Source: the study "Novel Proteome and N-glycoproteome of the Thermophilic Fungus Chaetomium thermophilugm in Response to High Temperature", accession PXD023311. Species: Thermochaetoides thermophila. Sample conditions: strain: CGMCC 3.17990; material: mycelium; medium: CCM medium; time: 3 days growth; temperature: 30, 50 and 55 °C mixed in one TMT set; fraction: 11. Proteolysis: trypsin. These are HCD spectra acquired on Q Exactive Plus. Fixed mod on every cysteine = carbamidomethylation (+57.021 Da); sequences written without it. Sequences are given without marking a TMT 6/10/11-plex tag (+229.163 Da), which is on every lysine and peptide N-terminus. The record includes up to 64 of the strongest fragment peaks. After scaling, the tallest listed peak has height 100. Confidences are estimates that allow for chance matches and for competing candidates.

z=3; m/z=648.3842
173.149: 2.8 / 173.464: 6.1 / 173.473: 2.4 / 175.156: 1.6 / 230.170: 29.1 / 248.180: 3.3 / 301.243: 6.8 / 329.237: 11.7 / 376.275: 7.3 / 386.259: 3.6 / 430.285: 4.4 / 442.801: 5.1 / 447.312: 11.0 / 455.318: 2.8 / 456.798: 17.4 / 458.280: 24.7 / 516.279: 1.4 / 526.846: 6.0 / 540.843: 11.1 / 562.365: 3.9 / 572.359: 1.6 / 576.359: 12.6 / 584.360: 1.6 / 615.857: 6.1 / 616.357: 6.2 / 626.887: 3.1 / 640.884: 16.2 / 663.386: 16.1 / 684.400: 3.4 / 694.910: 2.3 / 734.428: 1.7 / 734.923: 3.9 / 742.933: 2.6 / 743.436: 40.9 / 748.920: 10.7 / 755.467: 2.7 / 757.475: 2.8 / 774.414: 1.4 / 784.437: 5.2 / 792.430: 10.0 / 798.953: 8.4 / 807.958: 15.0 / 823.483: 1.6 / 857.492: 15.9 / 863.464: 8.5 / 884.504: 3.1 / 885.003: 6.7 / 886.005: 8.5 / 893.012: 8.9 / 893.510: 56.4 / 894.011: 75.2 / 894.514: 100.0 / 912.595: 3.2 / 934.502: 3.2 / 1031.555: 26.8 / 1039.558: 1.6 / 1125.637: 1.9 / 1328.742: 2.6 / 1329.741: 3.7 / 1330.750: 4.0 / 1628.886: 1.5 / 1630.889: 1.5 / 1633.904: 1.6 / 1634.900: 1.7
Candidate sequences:
- VEPKPAAESEAK 0.99
Monoisotopic mass: 1942.1344 Da | Mass error: -1.9 ppm | Protein: Altered inheritance of mitochondria protein 21 (CTHT_0042770, G0SAM1) | Organism: Chaetomium thermophilum | Neutral mass: 1942.131 Da | Residues whose order the peaks leave open: none
Peak identities:
376.275	y1
447.312	y2
576.359	y3
663.386	y4
792.430	y5
863.464	y6
934.502	y7
1031.555	y8
516.279	y8 2+
694.910	y9 2+
743.436	y10 2+
807.958	y11 2+
329.237	b1
458.280	b2
912.595	b4
456.798	b4 2+
540.843	b6 2+
640.884	b8 2+
684.400	b9 2+
748.920	b10 2+
784.437	b11 2+
774.414	y5-H2O
734.428	y10-H2O 2+
734.923	y10-NH3 2+
798.953	y11-H2O 2+
301.243	a1
430.285	a2
455.318	internal PK
584.360	internal EPK
823.483	internal PKPAAE
230.170	whole tag